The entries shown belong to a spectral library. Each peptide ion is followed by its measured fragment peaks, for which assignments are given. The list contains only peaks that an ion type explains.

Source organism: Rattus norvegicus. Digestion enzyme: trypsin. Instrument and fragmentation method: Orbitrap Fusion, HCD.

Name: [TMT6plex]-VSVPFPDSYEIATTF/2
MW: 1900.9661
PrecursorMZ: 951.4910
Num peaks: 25
120.081 26 immonium F
136.076 46 immonium Y
166.086 8 y1
185.092 18 int PD-CO
213.087 25 int PD
217.134 8 int PF-CO
230.170 71 intact tag
245.129 7 int PF
249.123 9 y2-H2O
282.109 41 int PDS-H2O
293.113 7 int YE
300.119 30 int PDS
329.239 16 b1
416.271 54 b2
487.345 28 a3
497.330 14 b3-H2O
515.340 100 b3
592.225 10 int PDSYE
612.395 14 b4
731.466 27 a5
759.461 95 b5
971.542 14 b7
1040.562 18 b8-H2O
1058.573 17 b8
1350.677 10 b10
Estimated probability: 0.99

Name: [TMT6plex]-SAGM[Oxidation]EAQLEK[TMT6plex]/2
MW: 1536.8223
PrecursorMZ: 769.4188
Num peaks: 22
230.170 100 intact tag
289.207 24 a1
317.202 30 b1
360.245 14 a2
376.276 42 y1
388.240 15 b2
445.261 21 b3
505.319 24 y2
528.298 14 b4-CH4SO
618.403 24 y3
657.341 33 b5-CH4SO
728.378 21 b6-CH4SO
737.420 100 parent-CH4SO++
746.462 11 y4
817.499 17 y5
856.437 34 b7-CH4SO
946.541 11 y6
969.521 12 b8-CH4SO
1029.577 5 y7-CH4SO
1086.600 10 y8-CH4SO
1098.563 12 b9-CH4SO
1157.635 7 y9-CH4SO
Estimated probability: 0.99

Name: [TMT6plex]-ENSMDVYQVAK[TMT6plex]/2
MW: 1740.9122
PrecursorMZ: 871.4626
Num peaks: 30
136.075 11 immonium Y
230.170 84 intact tag
292.129 9 int YQ
331.218 17 a1
334.107 4 int SMD
359.213 22 b1
376.276 30 y1
391.198 4 int VYQ
445.261 6 a2
447.313 24 y2
448.149 5 int NSMD
473.256 14 b2
532.293 13 a3
546.382 15 y3
560.288 15 b3
663.334 7 a4
674.439 5 y4
691.329 8 b4
788.343 4 b5-H2O
789.329 6 b5-NH3
806.356 100 b5
837.502 7 y5
877.429 6 a6
905.424 27 b6
936.573 5 y6
1040.492 6 a7
1068.489 11 b7
1168.552 5 a8
1196.544 13 b8
1295.613 3 b9
Estimated probability: 0.99